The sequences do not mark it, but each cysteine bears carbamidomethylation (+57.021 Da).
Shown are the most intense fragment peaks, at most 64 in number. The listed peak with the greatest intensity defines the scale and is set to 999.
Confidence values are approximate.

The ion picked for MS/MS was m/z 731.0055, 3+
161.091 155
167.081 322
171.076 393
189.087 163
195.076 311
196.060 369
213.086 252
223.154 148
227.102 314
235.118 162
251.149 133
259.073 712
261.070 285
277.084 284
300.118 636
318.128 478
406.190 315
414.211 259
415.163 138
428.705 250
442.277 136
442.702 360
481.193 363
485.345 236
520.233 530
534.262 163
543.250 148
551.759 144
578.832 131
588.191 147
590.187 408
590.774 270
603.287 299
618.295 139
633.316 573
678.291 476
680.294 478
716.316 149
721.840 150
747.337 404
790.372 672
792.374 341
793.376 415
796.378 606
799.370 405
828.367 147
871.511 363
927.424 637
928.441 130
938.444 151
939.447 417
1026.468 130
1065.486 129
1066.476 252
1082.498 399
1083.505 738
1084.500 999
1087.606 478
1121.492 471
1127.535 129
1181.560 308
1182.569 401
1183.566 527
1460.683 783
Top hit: STEYIHPEIGHMYLNGSDK
Match probability: 99%
PTMs: none
Monoisotopic mass: 2190.0052 Da
Share of listed intensity explained: 37%
Cleavages seen: 12 of 18
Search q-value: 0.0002
Taxon: Mytilus edulis
Residues the ladder does not order: S1-T2, P7-I9, G16-K19
Peak labels: 161.091 (a2) | 171.076 (b2-H2O) | 189.087 (b2) | 300.118 (b3-H2O) | 318.128 (b3) | 406.190 (y4) | 414.211 (int. YIH) | 481.193 (b4) | 520.233 (y5) | 534.262 (int. PEIGH) | 543.250 (int. EYIH) | 633.316 (y6) | 721.840 (y13-H2O++) | 790.372 (y14-H2O++) | 796.378 (y7) | 799.370 (y14++) | 927.424 (y8) | 928.441 (y16-H2O++) | 1121.492 (y10) | 1127.535 (b10) | 1460.683 (y13)

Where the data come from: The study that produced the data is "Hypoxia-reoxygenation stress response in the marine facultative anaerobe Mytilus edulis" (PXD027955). Species sampled: Mytilus edulis. Experimental condition: material: digestive gland mitochondria; extract: phosphoprotein enrichment; treatment: hypoxia-reoxygenation (10 min anoxia, 15 min reoxygenation). Protease: trypsin. Measured on Q Exactive.